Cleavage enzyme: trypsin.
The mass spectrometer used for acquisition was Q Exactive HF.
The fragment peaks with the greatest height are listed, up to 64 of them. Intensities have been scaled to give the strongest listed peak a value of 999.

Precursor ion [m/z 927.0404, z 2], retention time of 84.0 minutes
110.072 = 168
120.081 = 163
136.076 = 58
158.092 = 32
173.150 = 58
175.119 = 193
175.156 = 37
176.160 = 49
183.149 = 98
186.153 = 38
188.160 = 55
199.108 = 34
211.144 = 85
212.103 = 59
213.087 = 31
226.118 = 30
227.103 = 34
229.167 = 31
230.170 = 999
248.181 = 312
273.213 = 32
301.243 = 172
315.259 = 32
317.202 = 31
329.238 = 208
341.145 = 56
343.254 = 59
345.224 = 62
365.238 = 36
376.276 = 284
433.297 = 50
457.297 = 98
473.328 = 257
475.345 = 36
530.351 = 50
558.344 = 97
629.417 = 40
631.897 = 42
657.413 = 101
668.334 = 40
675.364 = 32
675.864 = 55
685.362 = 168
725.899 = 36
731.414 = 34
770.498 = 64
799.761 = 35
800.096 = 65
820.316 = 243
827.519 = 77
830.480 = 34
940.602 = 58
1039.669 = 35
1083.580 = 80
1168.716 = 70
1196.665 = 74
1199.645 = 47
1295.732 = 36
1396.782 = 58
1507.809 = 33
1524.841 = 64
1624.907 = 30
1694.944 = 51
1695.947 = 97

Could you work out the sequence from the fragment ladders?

Since the precursor at m/z 927.0404 has charge 2+, its neutral mass is 1852.066 Da.

y series, read from the C-terminus, beginning at water plus a proton (19.018):
y1 175.119: +156.101 = R
y3 345.224: +170.105 = a mass that would fit A + V, or G + L/I
y 685.362: +340.138 = a gap that this step does not resolve
y 1083.580: +398.218 = a gap that this step does not resolve
y 1196.665: +113.085 = L/I
y 1295.732: +99.067 = V
y 1396.782: +101.050 = T
y 1524.841: +128.059 = Q
From the end of the y ladder to the whole peptide (MH+): 328.23 = V with the terminal +229.16

From a start of one proton (1.007), the b ions read from the N-terminal end:
b1 329.238: +328.231 = V with the terminal +229.16
b2 457.297: +128.059 = Q
b3 558.344: +101.047 = T
b4 657.413: +99.069 = V
b5 770.498: +113.085 = L/I
b6 827.519: +57.021 = G
b7 940.602: +113.083 = L/I
b8 1039.669: +99.067 = V
b9 1168.716: +129.047 = E

So far the sequence reads (tmt)-VQTVLGLVE{340.138}{170.105}R, with masses in place of the unread parts. L is written for L/I.

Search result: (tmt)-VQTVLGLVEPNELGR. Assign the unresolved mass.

PNE accounts for the 340.138 gap (calc. 340.138).
LG accounts for the 170.105 gap (calc. 170.106).
The whole peptide comes to 1852.062 Da, against 1852.066 measured.

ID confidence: confident
Assignments: 158.092 y1-17, 175.119 y1, 230.170 whole tag, 301.243 a1, 329.238 b1, 341.145 int EPN, 345.224 y3, 457.297 b2, 530.351 a3, 558.344 b3, 629.417 a4, 657.413 b4, 668.334 y6-17, 685.362 y6, 770.498 b5, 827.519 b6, 940.602 b7, 1039.669 b8, 1083.580 y10, 1168.716 b9, 1196.665 y11, 1295.732 y12, 1396.782 y13, 1507.809 y14-17, 1524.841 y14